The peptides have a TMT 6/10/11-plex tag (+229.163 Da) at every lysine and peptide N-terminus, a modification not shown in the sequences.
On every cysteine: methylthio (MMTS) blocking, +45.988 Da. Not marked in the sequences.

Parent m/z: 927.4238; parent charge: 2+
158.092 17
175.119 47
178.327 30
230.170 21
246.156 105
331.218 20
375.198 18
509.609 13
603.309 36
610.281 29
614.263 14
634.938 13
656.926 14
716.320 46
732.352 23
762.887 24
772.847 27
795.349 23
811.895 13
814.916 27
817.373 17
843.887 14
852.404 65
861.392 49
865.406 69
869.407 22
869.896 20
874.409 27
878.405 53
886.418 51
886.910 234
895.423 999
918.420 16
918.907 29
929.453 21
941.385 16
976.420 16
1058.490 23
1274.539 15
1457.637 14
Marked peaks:
- precursor-CH4SO(2+), 895.423
- y2, 246.156
- y7, 861.392
- y1, 175.119
- y5, 603.309
- y10(2+), 610.281
- precursor-NH3(2+), 918.907
- y6, 732.352
- b7-CH4SO, 1058.490
- intact tag, 230.170
- b6-CH4SO, 929.453
- a1, 331.218
- y3, 375.198
- y1-NH3, 158.092
- precursor-H2O(2+), 918.420
- y8, 976.420
Putative peptide: EM[Oxidation]ESRDEEVEEAR - firm, 99%
Modifications: oxidation on M2; Theoretical neutral mass: 1852.8312 Da; Mass error: +1.0 ppm; Bond coverage: 8 of 12; Protein: Unconventional myosin-XVIIIa (Myo18a, Q9JMH9)

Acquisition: Derived from Mus musculus. The proteins were cleaved with trypsin. Instrument | Orbitrap Fusion Lumos.